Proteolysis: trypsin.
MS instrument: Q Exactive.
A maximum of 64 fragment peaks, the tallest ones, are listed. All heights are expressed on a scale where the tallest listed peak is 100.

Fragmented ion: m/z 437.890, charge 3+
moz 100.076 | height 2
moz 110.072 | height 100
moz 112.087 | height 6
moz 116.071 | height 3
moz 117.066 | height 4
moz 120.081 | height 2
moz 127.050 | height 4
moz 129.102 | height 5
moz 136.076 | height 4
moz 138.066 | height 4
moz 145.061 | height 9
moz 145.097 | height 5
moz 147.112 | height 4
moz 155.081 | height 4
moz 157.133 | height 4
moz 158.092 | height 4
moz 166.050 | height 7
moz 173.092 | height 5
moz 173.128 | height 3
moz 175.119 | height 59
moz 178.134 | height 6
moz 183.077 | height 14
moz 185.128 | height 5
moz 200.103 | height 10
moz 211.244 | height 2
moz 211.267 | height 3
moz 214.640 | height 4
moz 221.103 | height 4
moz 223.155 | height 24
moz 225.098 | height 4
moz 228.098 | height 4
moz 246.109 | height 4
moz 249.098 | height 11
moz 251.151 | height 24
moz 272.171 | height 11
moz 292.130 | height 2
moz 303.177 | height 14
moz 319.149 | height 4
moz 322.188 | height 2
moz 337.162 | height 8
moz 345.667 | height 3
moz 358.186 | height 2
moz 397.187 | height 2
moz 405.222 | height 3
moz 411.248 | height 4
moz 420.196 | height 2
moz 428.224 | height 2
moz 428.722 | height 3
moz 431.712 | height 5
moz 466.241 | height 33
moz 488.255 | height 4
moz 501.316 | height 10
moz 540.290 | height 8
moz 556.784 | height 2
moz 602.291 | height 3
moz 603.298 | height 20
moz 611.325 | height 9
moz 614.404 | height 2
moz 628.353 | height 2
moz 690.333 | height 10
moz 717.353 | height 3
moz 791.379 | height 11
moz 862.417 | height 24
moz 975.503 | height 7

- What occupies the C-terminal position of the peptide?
  R, arginine.

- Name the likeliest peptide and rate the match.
  AQHLATSHYQR - 99%

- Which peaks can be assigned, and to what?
  110.072: Imm-H; 112.087: Imm-R-NH3; 136.076: Imm-Y; 145.097: int(AT-CO); 155.081: int(AT-H2O); 157.133: int(LA-CO); 158.092: y1-NH3; 173.092: int(AT); 175.119: y1; 183.077: b2-NH3; 185.128: int(LA); 200.103: b2; 223.155: int(HL-CO); 225.098: int(SH); 251.151: int(HL); 292.130: int(YQ); 303.177: y2; 319.149: b3-H2O; 322.188: int(HLA); 337.162: b3; 345.667: y5 2+; 431.712: y7 2+; 466.241: y3; 488.255: y8 2+; 556.784: y9 2+; 603.298: y4; 690.333: y5; 791.379: y6; 862.417: y7; 975.503: y8

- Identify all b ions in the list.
  b2 and b3.